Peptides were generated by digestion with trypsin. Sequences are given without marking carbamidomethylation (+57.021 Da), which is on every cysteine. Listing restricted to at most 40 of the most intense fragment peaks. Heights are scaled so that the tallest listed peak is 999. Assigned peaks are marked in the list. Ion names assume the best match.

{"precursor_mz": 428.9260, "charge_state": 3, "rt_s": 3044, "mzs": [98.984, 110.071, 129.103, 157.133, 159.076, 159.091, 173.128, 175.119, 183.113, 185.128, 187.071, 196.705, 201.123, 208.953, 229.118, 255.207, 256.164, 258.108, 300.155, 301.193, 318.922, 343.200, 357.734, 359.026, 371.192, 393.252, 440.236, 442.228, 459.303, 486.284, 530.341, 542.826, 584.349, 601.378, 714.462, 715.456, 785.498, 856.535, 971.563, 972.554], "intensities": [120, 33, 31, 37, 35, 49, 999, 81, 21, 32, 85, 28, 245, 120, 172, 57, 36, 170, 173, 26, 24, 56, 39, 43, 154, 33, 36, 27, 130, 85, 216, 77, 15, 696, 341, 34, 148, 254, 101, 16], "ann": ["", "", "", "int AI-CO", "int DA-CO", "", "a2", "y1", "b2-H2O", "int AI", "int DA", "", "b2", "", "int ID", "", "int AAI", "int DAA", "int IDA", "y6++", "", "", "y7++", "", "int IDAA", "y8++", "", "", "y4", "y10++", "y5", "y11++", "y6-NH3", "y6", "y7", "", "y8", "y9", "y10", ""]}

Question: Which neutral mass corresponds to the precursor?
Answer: The expression (m/z − 1.00728) × 3 evaluates to 1283.756 Da.

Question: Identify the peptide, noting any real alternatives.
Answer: SIIDAAIAAGVKR
Certainty: 99%
Not ruled out: none close

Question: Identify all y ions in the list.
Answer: y1, y4, y5, y6, y7, y8, y9, y10 and y11.

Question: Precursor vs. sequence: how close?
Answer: Calculated m/z: 428.9260; error: 0.0 ppm.

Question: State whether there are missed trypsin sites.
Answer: 1, after K12.